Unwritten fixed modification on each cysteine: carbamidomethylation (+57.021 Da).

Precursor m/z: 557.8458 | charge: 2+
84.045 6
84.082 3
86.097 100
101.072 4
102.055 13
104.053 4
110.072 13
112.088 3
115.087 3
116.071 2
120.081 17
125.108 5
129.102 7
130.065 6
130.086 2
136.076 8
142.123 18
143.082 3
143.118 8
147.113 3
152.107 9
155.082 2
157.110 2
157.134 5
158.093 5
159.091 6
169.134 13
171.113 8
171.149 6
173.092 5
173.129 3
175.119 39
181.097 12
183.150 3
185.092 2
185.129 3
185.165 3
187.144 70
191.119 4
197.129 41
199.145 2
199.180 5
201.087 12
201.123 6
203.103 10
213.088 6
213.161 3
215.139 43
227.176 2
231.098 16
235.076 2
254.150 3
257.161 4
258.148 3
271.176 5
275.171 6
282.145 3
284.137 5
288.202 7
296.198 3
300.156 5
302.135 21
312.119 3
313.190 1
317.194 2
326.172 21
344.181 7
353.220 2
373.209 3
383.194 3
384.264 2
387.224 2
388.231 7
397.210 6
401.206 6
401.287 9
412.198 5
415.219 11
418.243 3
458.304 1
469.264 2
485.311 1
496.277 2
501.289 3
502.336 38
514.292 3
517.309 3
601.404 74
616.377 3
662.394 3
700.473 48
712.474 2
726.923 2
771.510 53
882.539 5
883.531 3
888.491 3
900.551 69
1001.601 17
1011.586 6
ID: LTEAVVTLLR (0.99)
Molecular formula: C50H91N13O15
Calculated mass: 1113.6758 Da
Precursor mass error: +1.2 ppm
Bond coverage: 9 of 9
Source protein: Two-component system response regulator (FRAAL5119, Q0RFI4)
Protein positions: 114-123
Species: Frankia alni
Order not fixed by the main ion series: none
Assigned peaks: 86.097 is immonium L/I | 601.404 is y5 | 187.144 is a2 | 900.551 is y8 | 771.510 is y7 | 700.473 is y6 | 215.139 is b2 | 197.129 is b2-H2O | 175.119 is y1 | 502.336 is y4 | 302.135 is int. TEA | 326.172 is b3-H2O | 1001.601 is y9 | 231.098 is int. TE | 102.055 is immonium E | 201.087 is int. EA | 415.219 is b4 | 203.103 is int. TE-CO | 401.287 is y3 | 143.118 is int. AV-CO | 171.113 is int. AV | 288.202 is y2 | 344.181 is b3 | 401.206 is int. TEAV | 84.045 is immonium E-H2O | 397.210 is b4-H2O | 171.149 is int. VV-CO | 213.088 is int. TE-H2O | 201.123 is int. VT | 158.093 is y1-NH3 | 271.176 is y2-NH3 | 173.092 is int. EA-CO | 199.180 is int. LL-CO | 300.156 is int. EAV | 882.539 is y8-H2O | 282.145 is int. EAV-H2O | 112.088 is immonium R-NH3 | 514.292 is b5 | 883.531 is y8-NH3 | 173.129 is int. VT-CO | 227.176 is int. LL | 157.110 is y1-H2O | 384.264 is y3-NH3 | 496.277 is b5-H2O | 387.224 is a4 | 199.145 is int. VV | 485.311 is y4-NH3

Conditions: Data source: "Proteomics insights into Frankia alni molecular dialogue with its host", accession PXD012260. Derived from Frankia alni ACN14a. Experimental condition: strain: ACN14a. The protease used was trypsin. The experiment used Q Exactive as its mass spectrometer.